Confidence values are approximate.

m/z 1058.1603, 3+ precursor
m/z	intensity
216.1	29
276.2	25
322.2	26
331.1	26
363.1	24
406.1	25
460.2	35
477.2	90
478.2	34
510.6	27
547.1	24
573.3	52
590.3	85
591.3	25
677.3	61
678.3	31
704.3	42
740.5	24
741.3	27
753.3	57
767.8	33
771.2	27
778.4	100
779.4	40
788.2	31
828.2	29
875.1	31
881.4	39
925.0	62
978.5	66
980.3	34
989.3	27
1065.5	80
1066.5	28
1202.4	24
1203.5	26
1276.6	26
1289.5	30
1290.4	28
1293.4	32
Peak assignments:
  363.1 y3
  477.2 y4
  677.3 y6
  778.4 y7
  978.5 y9
  1065.5 y10
  1293.4 y12
  753.3 b6
  881.4 b7
  1202.4 b10
  1289.5 b11
  460.2 y4-NH3
  1276.6 y12-NH3
  875.1 b15-H2O^2+
  276.2 b2 or y2
  573.3 b5-NH3 or y5-NH3
  590.3 y5 or b5
  478.2 y4 isotope
  678.3 y6 isotope
  779.4 y7 isotope
  1066.5 y10 isotope
  1290.4 b11 isotope
What it could be:
1. KFVTNYQSSFSM(+15.99)NTDINNSSLTSINSEK, probability 99%
Modified residues: oxidation on M12
Calculated monoisotopic mass: 3171.4666 Da
Backbone bonds with an ion: 11 of 27
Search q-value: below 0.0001
Source protein: Sulfite reductase [ferredoxin] (Tery_3544, Q10YP3)
Position in protein: 581-608
Species: Trichodesmium erythraeum
Precursor neutral mass: 3171.459 Da

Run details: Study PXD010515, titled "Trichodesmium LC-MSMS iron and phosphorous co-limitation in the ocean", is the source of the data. The sample comes from Trichodesmium erythraeum IMS101. Proteins were subjected to digestion with trypsin. Mass spectrometer: Orbitrap Fusion. Fragment tolerance: 0.5 m/z.